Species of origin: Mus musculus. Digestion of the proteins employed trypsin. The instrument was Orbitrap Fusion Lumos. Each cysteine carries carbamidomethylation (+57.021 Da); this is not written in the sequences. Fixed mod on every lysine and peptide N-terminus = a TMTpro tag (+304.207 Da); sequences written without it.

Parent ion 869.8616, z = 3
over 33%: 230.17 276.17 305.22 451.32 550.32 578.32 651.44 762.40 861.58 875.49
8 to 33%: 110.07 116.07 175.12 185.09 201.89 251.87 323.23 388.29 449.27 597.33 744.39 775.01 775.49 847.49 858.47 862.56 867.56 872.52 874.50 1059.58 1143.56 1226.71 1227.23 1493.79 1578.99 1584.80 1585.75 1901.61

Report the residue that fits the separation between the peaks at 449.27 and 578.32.
The residue mass of glutamate (E) is 129.04, which matches the gap of 129.05.

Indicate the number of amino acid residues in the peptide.
17 residues.

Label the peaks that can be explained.
185.09 -> internal PS; 305.22 -> whole tag; 449.27 -> b2; 451.32 -> y1; 550.32 -> a3; 578.32 -> b3; 651.44 -> y3; 744.39 -> b5-H2O; 762.40 -> b5; 775.01 -> y9++; 847.49 -> a6; 861.58 -> y5; 875.49 -> b6; 1059.58 -> b8

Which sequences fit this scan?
{"GSEPSLPSPASKPISLK": "near certain"}

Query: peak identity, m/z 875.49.
m/z 875.49 = b6; the first 6 residues (GSEPSL), charge 1+.

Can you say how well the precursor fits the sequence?
Error +6.3 ppm vs. calculated m/z 869.8561.

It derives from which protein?
[F-actin]-monooxygenase MICAL3 (Mical3, Q8CJ19), residues 1346 to 1362.

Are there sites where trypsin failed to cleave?
The peptide contains none.